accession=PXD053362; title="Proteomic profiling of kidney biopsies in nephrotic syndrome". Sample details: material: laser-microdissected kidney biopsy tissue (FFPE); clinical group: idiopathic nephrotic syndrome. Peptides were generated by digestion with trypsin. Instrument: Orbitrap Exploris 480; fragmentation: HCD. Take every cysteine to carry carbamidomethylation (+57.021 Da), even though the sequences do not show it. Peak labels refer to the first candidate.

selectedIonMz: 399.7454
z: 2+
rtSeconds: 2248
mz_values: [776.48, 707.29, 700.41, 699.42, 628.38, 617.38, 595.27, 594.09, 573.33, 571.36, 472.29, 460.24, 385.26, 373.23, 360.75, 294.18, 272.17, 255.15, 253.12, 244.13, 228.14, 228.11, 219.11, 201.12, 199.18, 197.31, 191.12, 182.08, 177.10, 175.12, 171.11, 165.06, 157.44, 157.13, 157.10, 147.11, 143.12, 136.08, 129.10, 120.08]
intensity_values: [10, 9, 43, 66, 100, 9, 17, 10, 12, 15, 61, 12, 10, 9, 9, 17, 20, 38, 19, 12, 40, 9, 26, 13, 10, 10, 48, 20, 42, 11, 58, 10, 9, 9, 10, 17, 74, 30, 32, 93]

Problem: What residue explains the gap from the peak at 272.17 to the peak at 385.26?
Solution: A gap of 113.09 fits leucine or isoleucine (L/I), residue mass 113.08.

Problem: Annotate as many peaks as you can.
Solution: 175.12 [y1] | 272.17 [y2] | 385.26 [y3] | 472.29 [y4] | 571.36 [y5] | 628.38 [y6] | 171.11 [b2] | 228.14 [b3] | 255.15 [y2-NH3] | 143.12 [a2] | 244.13 [internal GVS]

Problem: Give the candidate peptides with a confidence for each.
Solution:
#1 AVGVSLPR	confident

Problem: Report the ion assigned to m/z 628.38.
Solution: For m/z 628.38, the assignment is y6: the last 6 residues (GVSLPR), charge 1+.

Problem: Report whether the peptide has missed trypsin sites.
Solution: No missed sites.